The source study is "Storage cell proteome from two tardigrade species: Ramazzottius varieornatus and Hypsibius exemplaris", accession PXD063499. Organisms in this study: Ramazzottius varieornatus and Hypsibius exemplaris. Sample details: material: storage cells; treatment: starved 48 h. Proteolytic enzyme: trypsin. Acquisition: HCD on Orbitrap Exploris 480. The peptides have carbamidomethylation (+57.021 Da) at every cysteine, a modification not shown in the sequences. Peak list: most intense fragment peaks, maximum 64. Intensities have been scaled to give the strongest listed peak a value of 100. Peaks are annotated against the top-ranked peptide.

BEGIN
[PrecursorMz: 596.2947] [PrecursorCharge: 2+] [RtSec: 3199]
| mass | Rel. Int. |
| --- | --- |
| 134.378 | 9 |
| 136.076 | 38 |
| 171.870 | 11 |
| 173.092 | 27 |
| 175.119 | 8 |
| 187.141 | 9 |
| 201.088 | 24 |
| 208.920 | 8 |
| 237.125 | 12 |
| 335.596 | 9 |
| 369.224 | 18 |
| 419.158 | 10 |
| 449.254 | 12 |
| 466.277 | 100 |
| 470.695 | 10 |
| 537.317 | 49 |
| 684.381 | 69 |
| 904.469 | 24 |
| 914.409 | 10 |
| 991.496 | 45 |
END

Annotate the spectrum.
imm. Y (136.076) | a2 (173.092) | y1 (175.119) | b2 (201.088) | y3 (369.224) | y4-NH3 (449.254) | y4 (466.277) | y5 (537.317) | y6 (684.381) | y8 (904.469) | y9 (991.496)

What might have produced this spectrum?
AESGYFAPPPR [very high, 99%]

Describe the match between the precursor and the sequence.
The calculated value is m/z 596.2933, and the resulting error is +2.4 ppm.

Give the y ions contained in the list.
y1, y3, y4, y5, y6, y8 and y9.

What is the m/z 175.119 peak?
Ion: y1. m/z: 175.119. Corresponds to the last residue (R), charge 1+.

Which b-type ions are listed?
b2.